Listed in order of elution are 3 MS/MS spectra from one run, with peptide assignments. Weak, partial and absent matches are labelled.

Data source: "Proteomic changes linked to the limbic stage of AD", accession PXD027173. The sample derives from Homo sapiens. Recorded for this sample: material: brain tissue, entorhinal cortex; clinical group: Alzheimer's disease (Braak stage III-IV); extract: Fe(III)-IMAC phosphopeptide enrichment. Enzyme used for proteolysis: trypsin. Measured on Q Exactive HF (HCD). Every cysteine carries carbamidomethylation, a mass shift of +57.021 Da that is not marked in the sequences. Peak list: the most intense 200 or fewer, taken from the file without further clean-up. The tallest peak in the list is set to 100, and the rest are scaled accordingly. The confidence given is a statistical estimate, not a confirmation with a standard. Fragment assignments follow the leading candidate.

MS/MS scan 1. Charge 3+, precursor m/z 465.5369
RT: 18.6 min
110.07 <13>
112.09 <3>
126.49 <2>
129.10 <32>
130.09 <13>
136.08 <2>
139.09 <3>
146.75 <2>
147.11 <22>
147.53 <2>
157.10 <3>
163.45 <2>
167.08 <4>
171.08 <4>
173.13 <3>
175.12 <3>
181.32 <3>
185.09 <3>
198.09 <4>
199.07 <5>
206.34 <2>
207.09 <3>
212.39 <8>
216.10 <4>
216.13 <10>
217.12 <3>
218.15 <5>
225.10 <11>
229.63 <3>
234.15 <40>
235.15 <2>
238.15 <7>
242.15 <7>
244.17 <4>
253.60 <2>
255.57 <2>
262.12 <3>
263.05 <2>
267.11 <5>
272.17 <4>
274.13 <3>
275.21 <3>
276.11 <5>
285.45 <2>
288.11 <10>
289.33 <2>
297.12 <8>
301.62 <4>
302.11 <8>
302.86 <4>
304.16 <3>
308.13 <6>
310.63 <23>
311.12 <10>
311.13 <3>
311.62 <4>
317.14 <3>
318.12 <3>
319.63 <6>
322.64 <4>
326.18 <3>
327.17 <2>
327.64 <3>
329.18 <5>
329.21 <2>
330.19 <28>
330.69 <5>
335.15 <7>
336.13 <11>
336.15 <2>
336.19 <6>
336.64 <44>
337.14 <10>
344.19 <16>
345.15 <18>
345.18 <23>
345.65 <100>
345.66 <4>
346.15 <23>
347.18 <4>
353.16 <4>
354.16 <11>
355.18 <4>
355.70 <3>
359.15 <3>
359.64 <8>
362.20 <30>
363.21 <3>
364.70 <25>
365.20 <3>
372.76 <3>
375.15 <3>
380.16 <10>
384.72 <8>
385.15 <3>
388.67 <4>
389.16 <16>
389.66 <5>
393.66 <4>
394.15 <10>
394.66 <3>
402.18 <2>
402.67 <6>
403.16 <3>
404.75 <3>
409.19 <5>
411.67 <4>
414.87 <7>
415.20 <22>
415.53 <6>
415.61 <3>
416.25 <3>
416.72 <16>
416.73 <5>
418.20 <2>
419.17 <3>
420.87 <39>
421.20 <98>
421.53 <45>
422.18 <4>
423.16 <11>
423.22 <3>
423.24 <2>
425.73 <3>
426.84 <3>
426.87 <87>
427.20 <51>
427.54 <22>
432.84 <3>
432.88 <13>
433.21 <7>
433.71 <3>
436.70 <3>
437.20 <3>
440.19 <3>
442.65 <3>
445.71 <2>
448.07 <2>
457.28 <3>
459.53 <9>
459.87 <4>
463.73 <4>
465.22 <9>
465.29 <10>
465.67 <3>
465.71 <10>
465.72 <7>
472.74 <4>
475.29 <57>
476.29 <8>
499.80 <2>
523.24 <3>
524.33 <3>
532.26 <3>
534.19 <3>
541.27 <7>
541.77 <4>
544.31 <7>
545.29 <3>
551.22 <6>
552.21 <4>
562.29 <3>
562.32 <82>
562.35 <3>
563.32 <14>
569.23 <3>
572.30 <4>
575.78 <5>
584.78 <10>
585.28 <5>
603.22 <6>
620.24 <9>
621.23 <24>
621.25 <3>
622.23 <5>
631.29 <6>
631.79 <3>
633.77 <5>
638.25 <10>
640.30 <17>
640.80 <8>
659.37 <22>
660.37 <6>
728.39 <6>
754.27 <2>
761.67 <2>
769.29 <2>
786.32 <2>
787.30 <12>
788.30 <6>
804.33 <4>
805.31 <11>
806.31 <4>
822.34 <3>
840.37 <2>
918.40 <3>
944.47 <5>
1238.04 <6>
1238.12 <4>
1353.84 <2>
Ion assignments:
H immonium 110.07
y1-H2O 129.10
y1-NH3 130.09
y1 147.11
b2-H2O 198.09
b2-NH3 199.07
b2 216.10
y2-H2O 216.13
y2-NH3 217.12
y4-NH3++ 229.63
y2 234.15
y2 isotope 235.15
y4++ 238.15
b5-H2O++ 276.11
b6-H3PO4++ 319.63
int SLQ 329.18
y6++ 330.19
y6++ isotope 330.69
b3-H2O 335.15
b3-NH3 336.13
b3-H2O isotope 336.15
y3-H2O 344.19
y3-NH3 345.18
b3 353.16
y3 362.20
y3 isotope 363.21
y7-H3PO4++ 364.70
y7-H3PO4++ isotope 365.20
b8-H3PO4++ 411.67
b4-H2O 422.18
b4-NH3 423.16
prec-H3PO4+++ 432.88
prec-H3PO4+++ isotope 433.21
b4 440.19
y4-H2O 457.28
prec-H2O+++ 459.53
prec-H2O+++ isotope 459.87
y9-H3PO4++ 472.74
y4 475.29
y4 isotope 476.29
y10-H3PO4++ 541.27
y10-H3PO4++ isotope 541.77
y5-H2O 544.31
y5-NH3 545.29
b5-H2O 551.22
b5-NH3 552.21
y5 562.32
y5 isotope 563.32
b5 569.23
y11-H3PO4++ 584.78
y11-H3PO4++ isotope 585.28
y11++ 633.77
b6-H3PO4 638.25
y6 659.37
y6 isotope 660.37
y7-H3PO4 728.39
b8-H3PO4 822.34
y9-H3PO4 944.47
Interpretation: QSHSES[Phospho]PSLQSK
Probability: 99%
Alternatives: none

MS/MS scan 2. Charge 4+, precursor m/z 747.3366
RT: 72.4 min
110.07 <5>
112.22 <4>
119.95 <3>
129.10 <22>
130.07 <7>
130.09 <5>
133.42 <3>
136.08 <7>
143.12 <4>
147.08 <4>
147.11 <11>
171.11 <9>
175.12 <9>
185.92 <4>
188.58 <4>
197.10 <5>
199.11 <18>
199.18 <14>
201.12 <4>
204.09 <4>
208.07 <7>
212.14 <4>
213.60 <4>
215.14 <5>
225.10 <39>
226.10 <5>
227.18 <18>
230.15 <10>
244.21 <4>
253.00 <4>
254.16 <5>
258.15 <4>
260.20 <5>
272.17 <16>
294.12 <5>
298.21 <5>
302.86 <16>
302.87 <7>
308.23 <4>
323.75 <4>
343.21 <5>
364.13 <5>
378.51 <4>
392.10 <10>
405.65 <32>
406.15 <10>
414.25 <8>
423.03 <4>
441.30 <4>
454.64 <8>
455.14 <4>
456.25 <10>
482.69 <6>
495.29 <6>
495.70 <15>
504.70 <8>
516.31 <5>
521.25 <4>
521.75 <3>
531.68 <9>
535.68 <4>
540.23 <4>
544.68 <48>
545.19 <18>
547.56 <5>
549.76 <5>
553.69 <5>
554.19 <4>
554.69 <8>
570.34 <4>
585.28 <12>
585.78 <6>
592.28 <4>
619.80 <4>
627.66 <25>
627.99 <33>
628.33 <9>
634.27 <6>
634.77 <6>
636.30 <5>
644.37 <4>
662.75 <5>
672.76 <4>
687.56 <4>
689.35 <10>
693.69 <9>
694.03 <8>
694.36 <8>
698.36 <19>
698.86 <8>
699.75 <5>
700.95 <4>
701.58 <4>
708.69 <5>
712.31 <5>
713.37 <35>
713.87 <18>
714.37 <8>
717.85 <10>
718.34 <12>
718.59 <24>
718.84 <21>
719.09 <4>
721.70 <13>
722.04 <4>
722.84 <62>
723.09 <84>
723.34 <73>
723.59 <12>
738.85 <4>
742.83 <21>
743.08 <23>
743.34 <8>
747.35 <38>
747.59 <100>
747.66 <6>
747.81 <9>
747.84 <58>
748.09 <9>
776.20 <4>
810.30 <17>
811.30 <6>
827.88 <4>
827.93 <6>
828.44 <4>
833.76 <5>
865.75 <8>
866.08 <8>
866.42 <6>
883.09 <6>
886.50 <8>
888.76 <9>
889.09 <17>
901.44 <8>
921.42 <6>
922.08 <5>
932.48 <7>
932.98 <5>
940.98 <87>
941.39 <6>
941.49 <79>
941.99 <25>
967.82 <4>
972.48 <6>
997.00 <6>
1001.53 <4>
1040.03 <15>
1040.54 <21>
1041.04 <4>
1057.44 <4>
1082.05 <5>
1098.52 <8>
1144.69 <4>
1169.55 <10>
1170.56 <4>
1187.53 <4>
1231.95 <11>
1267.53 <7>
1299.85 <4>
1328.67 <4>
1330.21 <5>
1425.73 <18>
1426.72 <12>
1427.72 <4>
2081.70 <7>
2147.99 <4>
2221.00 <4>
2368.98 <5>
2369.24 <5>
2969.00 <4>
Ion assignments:
H immonium 110.07
y1-H2O 129.10
y1-NH3 130.09
y1 147.11
int PT-CO 171.11
a2 197.10
int PT 199.11
int TK-H2O 212.14
b2 225.10
b2 isotope 226.10
int TK 230.15
y2 260.20
b3-H3PO4 294.12
b6++ 364.13
b3 392.10
b7-H3PO4++ 405.65
b7-H3PO4++ isotope 406.15
b7++ 454.64
b7++ isotope 455.14
int PETK 456.25
b9-H3PO4++ 504.70
y4 516.31
int PPTED 540.23
b9-H2O++ 544.68
b9-H2O++ isotope 545.19
b9++ 553.69
b9++ isotope 554.19
y16+++ 627.66
y16+++ isotope 627.99
y16+++ 2nd isotope 628.33
y5 644.37
y18+++ 693.69
y18+++ isotope 694.03
y18+++ 2nd isotope 694.36
b18+++ 700.95
y12++ 713.37
y12++ isotope 713.87
y12++ 2nd isotope 714.37
prec-H3PO4++++ 722.84
prec-H3PO4++++ isotope 723.09
prec-H3PO4++++ 2nd isotope 723.34
prec-H3PO4++++ 3rd isotope 723.59
prec-H2O++++ 742.83
prec-NH3++++ 743.08
prec-NH3++++ isotope 743.34
b7-H3PO4 810.30
b7-H3PO4 isotope 811.30
y14++ 827.93
y14++ isotope 828.44
y22+++ 865.75
y22+++ isotope 866.08
y22+++ 2nd isotope 866.42
y7 886.50
y23+++ 921.42
y16-NH3++ 932.48
y16-NH3++ isotope 932.98
y16++ 940.98
y16++ isotope 941.49
y16++ 2nd isotope 941.99
y8 1001.53
y18++ 1040.03
y18++ isotope 1040.54
y18++ 2nd isotope 1041.04
y11 1328.67
y12 1425.73
y12 isotope 1426.72
y12 2nd isotope 1427.72
Interpretation: SHS[Phospho]PTHT[Phospho]PTPETKPPTEDELQQQIK
Probability: 85%
Alternatives: SHS[Phospho]PT[Phospho]HTPTPETKPPTEDELQQQIK (confidence 15%)
The peaks do not settle the modification site.

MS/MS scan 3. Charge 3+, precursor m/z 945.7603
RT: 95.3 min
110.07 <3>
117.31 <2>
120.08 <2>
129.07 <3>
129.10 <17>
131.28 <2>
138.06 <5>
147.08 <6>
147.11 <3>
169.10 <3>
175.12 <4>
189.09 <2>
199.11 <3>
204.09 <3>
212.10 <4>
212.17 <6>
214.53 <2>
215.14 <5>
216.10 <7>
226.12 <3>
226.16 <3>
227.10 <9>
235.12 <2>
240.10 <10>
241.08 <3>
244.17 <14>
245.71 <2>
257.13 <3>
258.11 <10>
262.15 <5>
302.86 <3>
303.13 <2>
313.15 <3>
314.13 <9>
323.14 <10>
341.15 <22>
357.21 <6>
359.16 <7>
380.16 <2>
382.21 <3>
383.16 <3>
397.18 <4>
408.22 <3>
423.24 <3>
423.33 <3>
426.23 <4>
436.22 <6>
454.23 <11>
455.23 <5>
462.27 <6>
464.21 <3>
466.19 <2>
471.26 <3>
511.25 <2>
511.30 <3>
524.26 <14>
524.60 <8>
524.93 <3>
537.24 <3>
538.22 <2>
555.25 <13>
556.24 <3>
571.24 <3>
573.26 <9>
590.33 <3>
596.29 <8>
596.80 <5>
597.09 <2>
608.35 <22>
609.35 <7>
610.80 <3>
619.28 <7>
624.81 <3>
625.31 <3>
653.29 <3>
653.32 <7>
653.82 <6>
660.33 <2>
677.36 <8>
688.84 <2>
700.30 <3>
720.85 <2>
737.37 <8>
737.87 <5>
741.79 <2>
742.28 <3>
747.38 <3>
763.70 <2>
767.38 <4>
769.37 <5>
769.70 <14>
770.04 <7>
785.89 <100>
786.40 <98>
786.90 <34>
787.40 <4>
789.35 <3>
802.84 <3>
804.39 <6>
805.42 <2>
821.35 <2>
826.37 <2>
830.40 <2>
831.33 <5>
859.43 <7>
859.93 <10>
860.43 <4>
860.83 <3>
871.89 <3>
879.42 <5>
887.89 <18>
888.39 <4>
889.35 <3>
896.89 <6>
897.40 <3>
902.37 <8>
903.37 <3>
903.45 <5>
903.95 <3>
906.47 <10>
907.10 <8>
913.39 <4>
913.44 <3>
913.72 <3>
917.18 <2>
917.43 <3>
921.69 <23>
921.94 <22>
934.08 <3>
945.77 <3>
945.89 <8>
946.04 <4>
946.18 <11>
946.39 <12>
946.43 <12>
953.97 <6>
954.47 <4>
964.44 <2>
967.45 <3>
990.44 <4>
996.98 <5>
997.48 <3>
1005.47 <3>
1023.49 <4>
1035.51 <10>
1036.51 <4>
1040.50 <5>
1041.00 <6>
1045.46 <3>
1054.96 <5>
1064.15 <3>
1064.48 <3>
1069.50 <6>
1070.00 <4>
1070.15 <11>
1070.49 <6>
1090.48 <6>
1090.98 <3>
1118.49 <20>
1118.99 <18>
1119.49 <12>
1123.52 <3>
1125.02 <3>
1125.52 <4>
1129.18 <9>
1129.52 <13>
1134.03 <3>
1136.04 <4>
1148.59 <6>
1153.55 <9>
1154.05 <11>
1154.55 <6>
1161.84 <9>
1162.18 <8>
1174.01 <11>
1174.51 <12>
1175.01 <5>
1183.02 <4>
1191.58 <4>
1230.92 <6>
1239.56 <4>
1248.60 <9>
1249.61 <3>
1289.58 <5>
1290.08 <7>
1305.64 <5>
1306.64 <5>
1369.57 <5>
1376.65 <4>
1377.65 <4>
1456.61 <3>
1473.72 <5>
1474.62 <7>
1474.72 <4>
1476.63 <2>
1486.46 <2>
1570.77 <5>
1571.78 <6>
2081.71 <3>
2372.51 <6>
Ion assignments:
y1-H2O 129.10
y1 147.11
y3-H2O++ 204.09
y2-H2O 226.16
b2-H2O 240.10
b2-NH3 241.08
y2 244.17
int QGA 257.13
b2 258.11
b3-H2O 341.15
b3 359.16
b4-H2O 454.23
b4-H2O isotope 455.23
int QTLQ 471.26
y10++ 596.29
y10++ isotope 596.80
y5 619.28
y11++ 624.81
y11++ isotope 625.31
y6 747.38
y22+++ 826.37
y18-H3PO4++ 1005.47
y18-H2O++ 1045.46
y20-H3PO4++ 1069.50
y20-H3PO4++ isotope 1070.00
y20++ 1118.49
y20++ isotope 1118.99
y20++ 2nd isotope 1119.49
y21-NH3++ 1174.01
y21-NH3++ isotope 1174.51
y21-NH3++ 2nd isotope 1175.01
y10 1191.58
y11 1248.60
y11 isotope 1249.61
y23++ 1289.58
y23++ isotope 1290.08
Interpretation: EQTLQGAEEDEDLEGPPSYKPPT[Phospho]PK
Probability: 80%
Alternatives: EQTLQGAEEDEDLEGPPSY[Phospho]KPPTPK (confidence 5%)
The peaks do not settle the modification site.